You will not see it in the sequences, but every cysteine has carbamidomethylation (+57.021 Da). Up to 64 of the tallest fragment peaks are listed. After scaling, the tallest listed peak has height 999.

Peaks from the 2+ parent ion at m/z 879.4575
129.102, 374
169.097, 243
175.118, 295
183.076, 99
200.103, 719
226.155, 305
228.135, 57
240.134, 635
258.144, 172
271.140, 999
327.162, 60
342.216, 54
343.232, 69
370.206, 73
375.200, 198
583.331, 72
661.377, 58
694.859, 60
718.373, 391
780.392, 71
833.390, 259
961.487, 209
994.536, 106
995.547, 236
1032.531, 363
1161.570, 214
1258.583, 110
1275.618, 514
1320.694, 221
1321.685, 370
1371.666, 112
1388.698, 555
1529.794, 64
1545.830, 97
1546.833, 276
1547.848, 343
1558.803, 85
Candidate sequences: {"AQAVLNEAKDTIEAER": 0.99}
Molecular formula: C73H124N22O28
Bond coverage: 11 of 15
Order not shown by the fragments: A1-Q2, T11-E13, A14-E15
Peak labels: 175.118 [y1], 183.076 [b2-NH3], 200.103 [b2], 228.135 [int. LN], 271.140 [b3], 342.216 [a4], 370.206 [b4], 375.200 [y3], 694.859 [y12(2+)], 718.373 [y6], 780.392 [b8-NH3], 833.390 [y7], 961.487 [y8], 1032.531 [y9], 1161.570 [y10], 1258.583 [y11-NH3], 1275.618 [y11], 1371.666 [y12-NH3], 1388.698 [y12], 1558.803 [y14]

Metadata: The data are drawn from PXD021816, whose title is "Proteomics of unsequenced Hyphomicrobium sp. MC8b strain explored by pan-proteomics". The sample under study is from Hyphomicrobium sp. MC8b. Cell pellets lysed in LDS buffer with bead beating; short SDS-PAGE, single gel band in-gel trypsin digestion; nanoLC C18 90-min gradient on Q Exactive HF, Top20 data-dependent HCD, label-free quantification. Experimental condition: strain: MC8b; material: cells; medium: mineral minimal medium; time: exponential phase; genome: PRJEB40967. The peptides come from proteins digested with trypsin. Mass spectrometer used: Q Exactive HF.